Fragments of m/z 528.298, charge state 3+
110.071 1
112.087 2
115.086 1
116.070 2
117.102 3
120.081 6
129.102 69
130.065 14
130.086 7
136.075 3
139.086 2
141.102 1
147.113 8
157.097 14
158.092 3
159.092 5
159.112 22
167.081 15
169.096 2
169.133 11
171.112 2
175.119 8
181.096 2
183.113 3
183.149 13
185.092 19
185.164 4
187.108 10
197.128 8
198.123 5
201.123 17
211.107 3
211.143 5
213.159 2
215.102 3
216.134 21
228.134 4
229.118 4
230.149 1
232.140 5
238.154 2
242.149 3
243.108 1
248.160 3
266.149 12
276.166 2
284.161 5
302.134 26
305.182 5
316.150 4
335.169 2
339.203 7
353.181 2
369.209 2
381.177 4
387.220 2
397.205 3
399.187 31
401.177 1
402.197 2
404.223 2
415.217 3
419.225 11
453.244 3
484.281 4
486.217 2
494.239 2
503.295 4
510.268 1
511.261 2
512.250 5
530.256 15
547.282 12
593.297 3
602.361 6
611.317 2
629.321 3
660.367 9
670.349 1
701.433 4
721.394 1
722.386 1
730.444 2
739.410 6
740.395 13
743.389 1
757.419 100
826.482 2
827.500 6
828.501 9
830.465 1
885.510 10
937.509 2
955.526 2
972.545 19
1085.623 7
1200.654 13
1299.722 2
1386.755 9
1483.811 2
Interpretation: VPSVDISKPIQNGTK
Estimated confidence: 0.99
Modifications: none; Monoisotopic mass: 1581.8726 Da; Matched intensity: 59%; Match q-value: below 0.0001; Species: Priestia megaterium; Neutral mass: 1581.872 Da
Annotated peaks: 147.11 is y1 | 248.16 is y2 | 305.18 is y3 | 419.23 is y4 | 547.28 is y5 | 660.37 is y6 | 757.42 is y7 | 885.51 is y8 | 972.55 is y9 | 1085.62 is y10 | 1200.65 is y11 | 1299.72 is y12 | 1386.76 is y13 | 1483.81 is y14 | 197.13 is b2 | 284.16 is b3 | 129.10 is y1-18 | 130.09 is y1-17 | 230.15 is y2-18 | 116.07 is y2-17^2 | 402.20 is y4-17 | 530.26 is y5-17 | 739.41 is y7-18 | 740.40 is y7-17 | 955.53 is y9-17 | 266.15 is b3-18 | 169.13 is a2 | 302.13 is int(SVD) | 316.15 is int(DIS) | 339.20 is int(PIQ) | 399.19 is int(PSVD) | 401.18 is int(QNGT) | 415.22 is int(SVDI) | 453.24 is int(PIQN) | 510.27 is int(PIQNG) | 611.32 is int(PIQNGT)

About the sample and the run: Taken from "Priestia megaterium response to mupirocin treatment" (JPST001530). Species sampled: Priestia megaterium NBRC 15308 = ATCC 14581. Sample details: strain: NBRC 15308 (ATCC 14581). The proteins underwent trypsin digestion. The experiment used Q Exactive as its mass spectrometer.